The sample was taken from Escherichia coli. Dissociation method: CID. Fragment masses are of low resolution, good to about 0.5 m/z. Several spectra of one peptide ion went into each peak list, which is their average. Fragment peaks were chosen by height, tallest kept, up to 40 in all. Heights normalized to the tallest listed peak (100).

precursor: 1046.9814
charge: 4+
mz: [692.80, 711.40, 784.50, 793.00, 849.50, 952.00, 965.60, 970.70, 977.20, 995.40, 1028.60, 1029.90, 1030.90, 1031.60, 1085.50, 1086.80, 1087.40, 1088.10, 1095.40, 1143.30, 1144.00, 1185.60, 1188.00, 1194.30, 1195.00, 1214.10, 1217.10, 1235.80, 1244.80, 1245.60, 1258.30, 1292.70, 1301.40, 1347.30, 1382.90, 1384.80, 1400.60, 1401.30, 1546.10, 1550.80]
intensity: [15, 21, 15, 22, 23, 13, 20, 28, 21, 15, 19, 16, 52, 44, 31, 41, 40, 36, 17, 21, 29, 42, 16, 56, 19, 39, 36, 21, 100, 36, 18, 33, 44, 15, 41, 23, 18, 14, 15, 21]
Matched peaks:
y10 1085.50
y13 +PAM 1384.80
y13^2 692.80
y17^2 965.60
y18^2 +E 1029.90
y19^2 +N 1086.80
y20^2 +L 1144.00
y21^2 +T 1194.30
y22^2 +T 1244.80
y23^2 +I 1301.40
y24^2 +Y 1382.90
y26^2 +YY 1546.10
y26^3 1030.90
b9 1095.40
b11^2 +YY 711.40
b12^2 +Y 793.00
b13^2 +I 849.50
b19^2 1185.60
b22^2 +YHM 1401.30
b25^2 +PAM 1550.80
y7-H2O 784.50
y22-H2O^2 1235.80
b20-H2O^2 or b10 1258.30
Putative peptide: M(+15.99)YGEKQENVYYYITTLNENYHMPAMPEGAEEGIRK, 99%
Chemical formula: C184H274N46O60S3; Share of listed intensity explained: 61%; Bonds covered: 12 of 34; Organism: Escherichia coli